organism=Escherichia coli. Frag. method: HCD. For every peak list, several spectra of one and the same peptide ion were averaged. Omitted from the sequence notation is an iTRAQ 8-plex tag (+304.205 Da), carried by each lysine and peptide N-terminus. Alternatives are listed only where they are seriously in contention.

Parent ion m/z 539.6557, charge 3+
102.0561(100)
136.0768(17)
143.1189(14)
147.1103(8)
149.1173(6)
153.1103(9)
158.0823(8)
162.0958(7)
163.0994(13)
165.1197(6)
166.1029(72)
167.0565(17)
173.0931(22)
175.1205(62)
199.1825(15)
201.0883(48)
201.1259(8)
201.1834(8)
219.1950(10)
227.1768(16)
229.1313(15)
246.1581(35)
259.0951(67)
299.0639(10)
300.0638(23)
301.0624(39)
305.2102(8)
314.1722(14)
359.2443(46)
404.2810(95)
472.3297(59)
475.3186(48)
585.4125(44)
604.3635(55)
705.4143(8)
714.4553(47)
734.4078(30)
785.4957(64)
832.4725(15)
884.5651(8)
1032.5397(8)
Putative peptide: VAEEVAELLLAR, 0.99
Modifications: only the fixed ones
Chemical formula: C65[13C]7H125N18[15N]O22
Intensity explained: 73%
Cleavages seen: 11 of 11
Source protein: Dihydroneopterin aldolase (folB, P0AC16)
Residues: 75-86
Peak identities: E immonium at 102.0561; int. AE-CO at 173.0931; y1 at 175.1205; int. LL-CO at 199.1825; int. AE at 201.0883; int. LL at 227.1768; y2-NH3 at 229.1313; y2 at 246.1581; int. EE at 259.0951; intact tag at 305.2102; int. AEL at 314.1722; y3 at 359.2443; b1 at 404.2810; y4 at 472.3297; b2 at 475.3186; y5 at 585.4125; b3 at 604.3635; y6 at 714.4553; y7 at 785.4957; b5 at 832.4725; y8 at 884.5651